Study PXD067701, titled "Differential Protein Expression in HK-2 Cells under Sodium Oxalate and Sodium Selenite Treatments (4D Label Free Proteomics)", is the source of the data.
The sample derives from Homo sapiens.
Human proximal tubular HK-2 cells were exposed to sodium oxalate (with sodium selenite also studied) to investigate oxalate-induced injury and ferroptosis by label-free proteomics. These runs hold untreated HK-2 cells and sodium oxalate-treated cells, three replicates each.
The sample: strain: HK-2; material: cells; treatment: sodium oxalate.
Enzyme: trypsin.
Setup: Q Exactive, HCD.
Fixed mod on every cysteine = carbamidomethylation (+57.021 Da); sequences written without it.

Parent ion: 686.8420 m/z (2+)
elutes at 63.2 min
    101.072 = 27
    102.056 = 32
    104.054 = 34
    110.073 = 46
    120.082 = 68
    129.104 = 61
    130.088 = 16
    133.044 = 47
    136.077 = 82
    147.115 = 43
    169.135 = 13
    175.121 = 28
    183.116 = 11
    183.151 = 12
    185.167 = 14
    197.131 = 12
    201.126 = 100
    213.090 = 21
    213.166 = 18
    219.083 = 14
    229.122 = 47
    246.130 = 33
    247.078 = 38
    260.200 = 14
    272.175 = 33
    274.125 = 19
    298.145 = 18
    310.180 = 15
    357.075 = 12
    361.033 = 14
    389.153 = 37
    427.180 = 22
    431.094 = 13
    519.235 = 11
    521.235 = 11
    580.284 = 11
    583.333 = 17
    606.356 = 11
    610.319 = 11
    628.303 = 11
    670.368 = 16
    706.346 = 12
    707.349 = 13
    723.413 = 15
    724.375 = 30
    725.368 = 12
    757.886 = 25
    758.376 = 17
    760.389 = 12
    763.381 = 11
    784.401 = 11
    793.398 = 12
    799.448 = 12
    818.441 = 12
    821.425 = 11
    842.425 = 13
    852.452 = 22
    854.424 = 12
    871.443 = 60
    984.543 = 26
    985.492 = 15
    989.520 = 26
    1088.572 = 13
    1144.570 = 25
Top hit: DICLFNTAQYK, 0.99
Modified residues: only the fixed ones
Cleavages seen: 7 of 10
Protein match: Beta-arrestin-1 (ARRB1, P49407)
Position in protein: 240-250
Species: Homo sapiens
Peptide ends: one end was not made by the enzyme
Order not fixed by the main ion series: D1-I2, T7-Q9
Ion assignments: {"101.072": "immonium Q", "120.082": "immonium F", "129.104": "y1-H2O", "130.088": "y1-NH3", "133.044": "immonium C(cam)", "136.077": "immonium Y", "147.115": "y1", "201.126": "a2", "229.122": "b2", "310.180": "y2", "389.153": "b3", "610.319": "y5", "707.349": "y6-NH3", "724.375": "y6", "854.424": "y7-NH3", "871.443": "y7", "1144.570": "y9"}